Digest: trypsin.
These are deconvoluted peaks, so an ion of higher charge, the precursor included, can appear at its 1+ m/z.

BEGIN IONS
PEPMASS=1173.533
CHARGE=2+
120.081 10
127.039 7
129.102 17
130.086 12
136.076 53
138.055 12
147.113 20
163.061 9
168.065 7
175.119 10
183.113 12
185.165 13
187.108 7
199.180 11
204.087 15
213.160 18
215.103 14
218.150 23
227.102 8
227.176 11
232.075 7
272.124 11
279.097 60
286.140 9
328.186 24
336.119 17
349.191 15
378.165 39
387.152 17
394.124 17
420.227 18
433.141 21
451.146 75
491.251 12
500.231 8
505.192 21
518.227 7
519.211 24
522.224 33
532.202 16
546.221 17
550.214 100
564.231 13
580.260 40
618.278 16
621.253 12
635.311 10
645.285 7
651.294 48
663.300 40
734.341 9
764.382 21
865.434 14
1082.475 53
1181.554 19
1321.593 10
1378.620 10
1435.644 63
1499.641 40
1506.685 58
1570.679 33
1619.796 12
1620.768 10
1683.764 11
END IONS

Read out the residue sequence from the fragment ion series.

The neutral mass is 2345.051 Da for the 2+ precursor at m/z 1173.533.

y ladder, starting at 19.018 for water plus a proton, read from the C-terminus:
y1 147.113: +128.095 = K
y2 218.150: +71.037 = A
y3 349.191: +131.041 = M
y4 420.227: +71.036 = A
y5 580.260: +160.033 = C(+57.02)
y6 651.294: +71.034 = A
y7 764.382: +113.088 = L/I
y8 865.434: +101.052 = T
y10 1082.475: +217.041 = tentatively C(+57.02) + G, order unknown
y11 1181.554: +99.079 = V
y ion 1499.641: +318.087 = a stretch of undetermined residues
y ion 1570.679: +71.038 = A
y ion 1683.764: +113.085 = L/I
The gap from the last y ion to the whole peptide (MH+) is 662.29, which corresponds to a stretch of undetermined residues

The b series goes from the N-terminus, and its starting value is a proton (1.007):
b ion 336.119: +335.112 = a stretch of undetermined residues
b ion 451.146: +115.027 = D
b ion 550.214: +99.068 = V
b ion 663.300: +113.086 = L/I
b ion 1321.593: +658.293 = a stretch of undetermined residues

Across the two ladders, b 1321.593 to the complement of y 1082.475: 57.00 = G
Across the two ladders, b 1321.593 to the complement of y 865.434: 160.04 = C(+57.02)

Partial sequence: (335.112 Da)DVLLA(318.087 Da)VGC[Carbamidomethyl]TLAC[Carbamidomethyl]AMAK. Leu and Ile weigh the same, so both are written L.

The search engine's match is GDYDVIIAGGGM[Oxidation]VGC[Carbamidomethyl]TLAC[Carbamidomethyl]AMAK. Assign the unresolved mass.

GDY accounts for the 335.112 gap (calc. 335.112).
GGGM[Oxidation] accounts for the 318.087 gap (calc. 318.100).
Total: 2345.052 Da calculated, 2345.051 Da from the precursor.

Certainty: 0.99
Peak identities: 129.102 [y1-18] | 130.086 [y1-17] | 136.076 [Y immonium] | 147.113 [y1] | 185.165 [internal VI-28] | 187.108 [internal DV-28] | 199.180 [internal II-28] | 213.160 [internal VI] | 215.103 [internal DV] | 218.150 [y2] | 227.176 [internal II] | 232.075 [internal AC[Carbamidomethyl]] | 279.097 [internal DY] | 328.186 [internal DVI] | 336.119 [b3] | 349.191 [y3] | 378.165 [internal YDV] | 394.124 [internal DYD] | 420.227 [y4] | 433.141 [b4-18] | 451.146 [b4] | 491.251 [internal YDVI] | 532.202 [b5-18] | 550.214 [b5] | 580.260 [y5] | 645.285 [b6-18] | 651.294 [y6] | 663.300 [b6] | 764.382 [y7] | 865.434 [y8] | 1082.475 [y10] | 1181.554 [y11] | 1321.593 [b14] | 1378.620 [y14-64] | 1435.644 [y15-64] | 1499.641 [y15] | 1506.685 [y16-64] | 1570.679 [y16] | 1683.764 [y17]